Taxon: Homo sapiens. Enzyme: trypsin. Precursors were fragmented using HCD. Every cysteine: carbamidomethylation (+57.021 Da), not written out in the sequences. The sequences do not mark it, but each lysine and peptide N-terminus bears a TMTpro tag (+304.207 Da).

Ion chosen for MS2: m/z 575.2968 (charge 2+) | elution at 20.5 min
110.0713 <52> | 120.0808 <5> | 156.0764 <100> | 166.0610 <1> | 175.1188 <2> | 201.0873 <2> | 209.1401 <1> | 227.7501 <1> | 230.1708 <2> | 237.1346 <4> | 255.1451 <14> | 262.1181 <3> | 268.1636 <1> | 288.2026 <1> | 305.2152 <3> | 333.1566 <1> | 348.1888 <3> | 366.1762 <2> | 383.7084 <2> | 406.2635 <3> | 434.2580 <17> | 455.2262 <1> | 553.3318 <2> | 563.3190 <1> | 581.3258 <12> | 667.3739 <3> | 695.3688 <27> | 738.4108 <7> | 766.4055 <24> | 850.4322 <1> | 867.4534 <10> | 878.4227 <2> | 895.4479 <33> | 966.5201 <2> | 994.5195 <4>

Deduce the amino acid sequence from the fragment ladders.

The 2+ precursor at m/z 575.2968 corresponds to a neutral mass of 1148.579 Da.

y series, C-terminal residue first, counted from water plus a proton (19.018):
y1 156.0764: +137.0586 = H
y2 255.1451: +99.0687 = V
y4 455.2262: +200.0811 = a gap (could be A + E, in either order)
Subtract the last y ion from the whole peptide (MH+): 694.36 = residues not identified by this step

b ions in order from the N-terminus, measured from a proton (1.007):
b1 434.2580: +433.2507 = E with the terminal +304.21
b2 581.3258: +147.0678 = F
b3 695.3688: +114.0430 = N
b4 766.4055: +71.0367 = A
b5 895.4479: +129.0424 = E
b6 994.5195: +99.0716 = V
Spacing between the final b ion and MH+ minus water: 137.06 = H

The match is EFNAEVH (calculated mass 1148.579 Da).

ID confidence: 0.99
Peak annotations:
mz,ion
156.0764,y1
110.0713,imm H
895.4479,b5
695.3688,b3
766.4055,b4
434.2580,b1
255.1451,y2
581.3258,b2
867.4534,a5
738.4108,a4
120.0808,imm F
237.1346,y2-H2O
994.5195,b6
305.2152,whole tag
406.2635,a1
667.3739,a3
262.1181,int. FN
878.4227,b5-NH3
366.1762,y3-H2O
966.5201,a6
201.0873,int. AE
553.3318,a2
563.3190,b2-H2O
455.2262,y4
333.1566,int. FNA